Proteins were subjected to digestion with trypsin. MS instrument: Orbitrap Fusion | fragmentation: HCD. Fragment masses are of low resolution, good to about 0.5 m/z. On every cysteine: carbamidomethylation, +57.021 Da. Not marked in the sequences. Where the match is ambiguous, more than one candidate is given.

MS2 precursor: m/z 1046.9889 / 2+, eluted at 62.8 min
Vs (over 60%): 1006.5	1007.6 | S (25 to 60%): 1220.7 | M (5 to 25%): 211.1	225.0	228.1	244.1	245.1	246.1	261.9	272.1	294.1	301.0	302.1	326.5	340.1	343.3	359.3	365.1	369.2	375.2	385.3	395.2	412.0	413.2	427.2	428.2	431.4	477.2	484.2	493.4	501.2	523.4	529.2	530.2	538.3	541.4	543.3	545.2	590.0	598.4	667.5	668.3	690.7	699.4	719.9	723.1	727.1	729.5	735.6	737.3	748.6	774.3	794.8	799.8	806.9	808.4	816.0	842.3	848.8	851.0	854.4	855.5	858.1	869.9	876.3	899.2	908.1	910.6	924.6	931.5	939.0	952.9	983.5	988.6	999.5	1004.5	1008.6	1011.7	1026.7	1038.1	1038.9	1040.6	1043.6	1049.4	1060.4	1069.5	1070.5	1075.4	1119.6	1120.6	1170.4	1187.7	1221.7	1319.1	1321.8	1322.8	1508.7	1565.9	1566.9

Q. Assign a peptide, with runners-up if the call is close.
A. VQDGEGGETTLPLEEYEAR (secure)

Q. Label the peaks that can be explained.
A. 211.1 b2-NH3+; 246.1 y2+; 343.3 b3+; 375.2 y3+; 529.2 b5+; 538.3 y4+; 667.5 y5+; 876.3 y16++; 988.6 y8-H2O+ or y18-H2O++; 1006.5 y8+; 1007.6 y8+ M+1; 1038.1 parent-H2O++; 1069.5 b11-H2O+; 1070.5 b11-NH3+; 1119.6 y9+; 1120.6 y9+ M+1; 1220.7 y10+; 1221.7 y10+ M+1; 1321.8 y11+

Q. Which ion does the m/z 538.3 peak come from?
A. The ion y4+ accounts for m/z 538.3: the last 4 residues (YEAR), charge 1+.

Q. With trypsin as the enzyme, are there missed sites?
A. No.

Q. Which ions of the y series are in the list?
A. y2, y3, y4, y5, y8, y9, y10, y11 and y16.

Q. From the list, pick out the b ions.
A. b3 and b5.